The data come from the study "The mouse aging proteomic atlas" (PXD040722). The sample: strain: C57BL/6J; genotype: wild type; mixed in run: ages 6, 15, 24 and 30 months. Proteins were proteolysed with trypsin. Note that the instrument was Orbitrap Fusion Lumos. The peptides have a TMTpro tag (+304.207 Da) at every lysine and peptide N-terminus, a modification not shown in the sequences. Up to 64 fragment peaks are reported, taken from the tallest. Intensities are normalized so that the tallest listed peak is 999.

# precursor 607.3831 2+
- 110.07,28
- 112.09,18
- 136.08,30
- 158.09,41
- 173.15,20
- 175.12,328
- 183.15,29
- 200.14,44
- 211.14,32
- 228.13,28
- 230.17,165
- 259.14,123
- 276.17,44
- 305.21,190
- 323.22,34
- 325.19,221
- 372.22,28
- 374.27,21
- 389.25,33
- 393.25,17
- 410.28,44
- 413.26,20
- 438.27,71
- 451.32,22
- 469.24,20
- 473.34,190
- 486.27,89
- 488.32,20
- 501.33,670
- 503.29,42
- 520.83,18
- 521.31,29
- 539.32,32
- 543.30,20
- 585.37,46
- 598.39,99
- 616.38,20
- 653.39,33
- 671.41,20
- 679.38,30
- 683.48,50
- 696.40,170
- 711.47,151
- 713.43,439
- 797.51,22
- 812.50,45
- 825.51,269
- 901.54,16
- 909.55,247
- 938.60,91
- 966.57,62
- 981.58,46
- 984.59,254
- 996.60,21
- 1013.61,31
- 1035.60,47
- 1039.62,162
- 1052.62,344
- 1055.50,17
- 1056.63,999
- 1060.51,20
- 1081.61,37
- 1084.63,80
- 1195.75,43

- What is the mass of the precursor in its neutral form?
  Applying (m/z − 1.00728) × 2 yields 1212.752 Da.

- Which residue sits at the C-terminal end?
  Arginine (R).

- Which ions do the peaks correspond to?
  112.09 is imm(R-NH3), 158.09 is y1-NH3+, 175.12 is y1+, 183.15 is internal PL-CO, 200.14 is internal LN-CO, 211.14 is internal PL, 228.13 is internal LN, 259.14 is y2-NH3+, 276.17 is y2+, 305.21 is intact tag, 325.19 is internal PLN, 372.22 is y3-NH3+, 374.27 is a1+, 389.25 is y3+, 438.27 is internal PLNI, 473.34 is a2+, 486.27 is y4-NH3+, 501.33 is b2+, 503.29 is y4+, 539.32 is internal PLNIT, 598.39 is b3+, 616.38 is y5+, 683.48 is a4+, 696.40 is y6-NH3+, 711.47 is b4+, 713.43 is y6+, 797.51 is a5+, 812.50 is y7+, 825.51 is b5+, 938.60 is b6+

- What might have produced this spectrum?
  PVPLNITR 99%

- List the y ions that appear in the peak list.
  y1, y2, y3, y4, y5, y6 and y7.

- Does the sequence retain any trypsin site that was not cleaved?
  No missed sites.